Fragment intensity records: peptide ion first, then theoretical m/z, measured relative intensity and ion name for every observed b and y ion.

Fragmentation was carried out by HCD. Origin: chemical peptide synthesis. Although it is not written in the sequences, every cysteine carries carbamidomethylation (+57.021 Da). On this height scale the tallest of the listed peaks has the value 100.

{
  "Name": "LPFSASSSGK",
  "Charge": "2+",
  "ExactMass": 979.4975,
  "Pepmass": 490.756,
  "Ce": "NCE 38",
  "peak_list": {"147.113": [100, "y1"],"204.134": [25, "y2"],"211.144": [24, "b2"],"291.166": [14, "y3"],"312.153": [9, "y7++"],"378.198": [6, "y4"],"434.214": [29, "y9++"],"465.230": [15, "y5"],"536.267": [20, "y6"],"623.299": [63, "y7"],"770.368": [43, "y8"],"867.421": [12, "y9"]}
}

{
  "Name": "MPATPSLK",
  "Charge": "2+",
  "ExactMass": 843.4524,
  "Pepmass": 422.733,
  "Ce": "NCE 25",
  "peak_list": {"147.113": [3, "y1"],"229.101": [3, "b2"],"260.197": [1, "y2"],"300.138": [2, "b3"],"347.229": [1, "y3"],"357.213": [100, "y7++"],"401.185": [1, "b4"],"444.282": [10, "y4"],"545.329": [7, "y5"],"585.270": [1, "b6"],"616.366": [23, "y6"],"698.354": [1, "b7"],"713.419": [69, "y7"]}
}

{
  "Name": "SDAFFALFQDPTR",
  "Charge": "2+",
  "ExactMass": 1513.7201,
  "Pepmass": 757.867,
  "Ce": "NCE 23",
  "peak_list": {"175.119": [3, "y1"],"203.066": [8, "b2"],"274.103": [51, "b3"],"276.167": [1, "y2"],"373.219": [33, "y3"],"421.172": [43, "b4"],"438.732": [1, "y7++"],"488.246": [38, "y4"],"547.785": [8, "y9++"],"568.240": [30, "b5"],"616.305": [45, "y5"],"639.277": [38, "b6"],"656.838": [4, "y11++"],"752.361": [35, "b7"],"763.373": [100, "y6"],"876.457": [60, "y7"],"899.430": [12, "b8"],"947.495": [68, "y8"],"1027.488": [6, "b9"],"1094.563": [49, "y9"],"1142.515": [4, "b10"],"1241.631": [7, "y10"],"1312.668": [1, "y11"],"1340.616": [1, "b12"]}
}

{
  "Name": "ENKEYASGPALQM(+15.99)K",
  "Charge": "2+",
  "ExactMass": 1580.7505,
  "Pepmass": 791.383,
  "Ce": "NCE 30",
  "peak_list": {"147.113": [14, "y1"],"244.093": [12, "b2"],"294.148": [50, "y2"],"372.188": [22, "b3"],"422.207": [28, "y3"],"501.230": [67, "b4"],"535.291": [24, "y4"],"580.783": [2, "b11++"],"606.328": [5, "y5"],"644.812": [3, "b12++"],"664.294": [30, "b5"],"669.840": [62, "y12++"],"703.381": [40, "y6"],"718.330": [17, "b13++"],"726.861": [24, "y13++"],"735.331": [19, "b6"],"760.402": [70, "y7"],"822.363": [12, "b7"],"847.434": [92, "y8"],"879.384": [9, "b8"],"918.471": [92, "y9"],"1047.474": [7, "b10"],"1081.535": [100, "y10"],"1160.558": [12, "b11"],"1210.577": [55, "y11"],"1288.617": [9, "b12"],"1338.672": [6, "y12"],"1435.652": [2, "b13"]}
}

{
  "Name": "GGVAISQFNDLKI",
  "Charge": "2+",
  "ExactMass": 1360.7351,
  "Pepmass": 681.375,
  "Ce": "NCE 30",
  "peak_list": {"132.102": [2, "y1"],"214.119": [60, "b3"],"260.197": [25, "y2"],"285.156": [95, "b4"],"373.281": [9, "y3"],"398.240": [15, "b5"],"482.759": [3, "y8++"],"485.272": [4, "b6"],"488.308": [5, "y4"],"539.301": [1, "y9++"],"602.351": [10, "y5"],"613.330": [1, "b7"],"749.419": [20, "y6"],"877.478": [11, "y7"],"964.510": [100, "y8"],"989.469": [2, "b10"],"1077.594": [36, "y9"],"1102.553": [2, "b11"],"1148.631": [22, "y10"]}
}

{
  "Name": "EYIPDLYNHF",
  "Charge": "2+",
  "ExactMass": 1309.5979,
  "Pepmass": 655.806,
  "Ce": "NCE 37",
  "peak_list": {"166.086": [13, "y1"],"293.113": [100, "b2"],"303.145": [81, "y2"],"406.197": [2, "b3"],"417.188": [37, "y3"],"453.211": [12, "y7++"],"580.251": [18, "y4"],"693.336": [26, "y5"],"808.362": [25, "y6"],"905.415": [45, "y7"]}
}

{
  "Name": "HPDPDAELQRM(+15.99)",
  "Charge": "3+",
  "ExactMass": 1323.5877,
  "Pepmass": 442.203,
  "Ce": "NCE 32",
  "peak_list": {"166.053": [100, "y1"],"235.119": [39, "b2"],"322.154": [17, "y2"],"350.146": [56, "b3"],"447.199": [15, "b4"],"450.213": [86, "y3"],"562.226": [57, "b5"],"563.297": [62, "y4"],"594.272": [9, "y10++"],"633.263": [42, "b6"],"762.305": [42, "b7"]}
}

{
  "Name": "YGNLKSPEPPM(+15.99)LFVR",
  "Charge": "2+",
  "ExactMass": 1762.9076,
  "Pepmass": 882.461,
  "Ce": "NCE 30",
  "peak_list": {"175.119": [11, "y1"],"221.092": [3, "b2"],"335.135": [83, "b3"],"448.219": [33, "b4"],"576.314": [20, "b5"],"658.855": [17, "y11++"],"663.346": [62, "b6"],"715.397": [8, "y12++"],"875.481": [49, "y7"],"889.441": [14, "b8"],"1101.576": [100, "y9"],"1188.608": [87, "y10"],"1316.703": [15, "y11"]}
}

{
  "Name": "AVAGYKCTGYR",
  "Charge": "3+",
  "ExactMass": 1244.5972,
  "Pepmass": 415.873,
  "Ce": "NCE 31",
  "peak_list": {"171.113": [29, "b2"],"175.119": [20, "y1"],"242.150": [1, "b3"],"338.182": [5, "y2"],"392.692": [32, "y6++"],"395.204": [17, "y3"],"474.224": [15, "y7++"],"496.251": [38, "y4"],"502.735": [32, "y8++"],"538.253": [100, "y9++"],"587.787": [6, "y10++"],"656.282": [96, "y5"],"784.377": [32, "y6"],"947.440": [4, "y7"],"1004.462": [3, "y8"]}
}